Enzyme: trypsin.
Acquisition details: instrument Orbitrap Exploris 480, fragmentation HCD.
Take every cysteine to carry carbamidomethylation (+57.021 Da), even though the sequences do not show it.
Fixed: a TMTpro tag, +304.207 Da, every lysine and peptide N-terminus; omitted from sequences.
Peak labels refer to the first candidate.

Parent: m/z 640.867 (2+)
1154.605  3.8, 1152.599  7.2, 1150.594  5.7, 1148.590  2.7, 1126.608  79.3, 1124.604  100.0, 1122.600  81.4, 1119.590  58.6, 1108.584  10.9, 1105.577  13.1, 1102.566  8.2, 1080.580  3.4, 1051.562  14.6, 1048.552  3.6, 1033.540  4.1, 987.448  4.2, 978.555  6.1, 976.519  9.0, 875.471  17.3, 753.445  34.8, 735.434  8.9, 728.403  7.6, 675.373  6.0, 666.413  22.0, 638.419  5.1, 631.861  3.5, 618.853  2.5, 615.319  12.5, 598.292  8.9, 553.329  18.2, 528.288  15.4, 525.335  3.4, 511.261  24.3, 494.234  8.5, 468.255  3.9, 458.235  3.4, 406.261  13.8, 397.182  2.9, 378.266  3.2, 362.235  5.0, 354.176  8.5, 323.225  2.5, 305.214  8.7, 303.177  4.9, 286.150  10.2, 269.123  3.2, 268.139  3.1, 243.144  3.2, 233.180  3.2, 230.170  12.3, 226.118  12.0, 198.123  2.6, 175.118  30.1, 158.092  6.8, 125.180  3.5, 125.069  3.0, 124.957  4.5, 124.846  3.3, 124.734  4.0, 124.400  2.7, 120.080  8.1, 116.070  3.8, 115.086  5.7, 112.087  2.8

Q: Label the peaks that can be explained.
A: 175.118 -> y1, 303.177 -> y2, 528.288 -> y4, 615.319 -> y5, 728.403 -> y6, 875.471 -> y7, 406.261 -> b1, 553.329 -> b2, 666.413 -> b3, 753.445 -> b4, 978.555 -> b6, 158.092 -> y1-17, 286.150 -> y2-17, 511.261 -> y4-17, 598.292 -> y5-17, 735.434 -> b4-18, 378.266 -> a1, 525.335 -> a2, 638.419 -> a3, 631.861 -> parent-18^2+, 354.176 -> PQQ internal, 112.087 -> Imm-R-17, 120.080 -> Imm-F, 305.214 -> whole tag

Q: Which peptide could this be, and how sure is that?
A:
#1 TFISPQQR (prob. 99%)

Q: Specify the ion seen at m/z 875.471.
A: m/z 875.471 = y7; the last 7 residues (FISPQQR), charge 1+.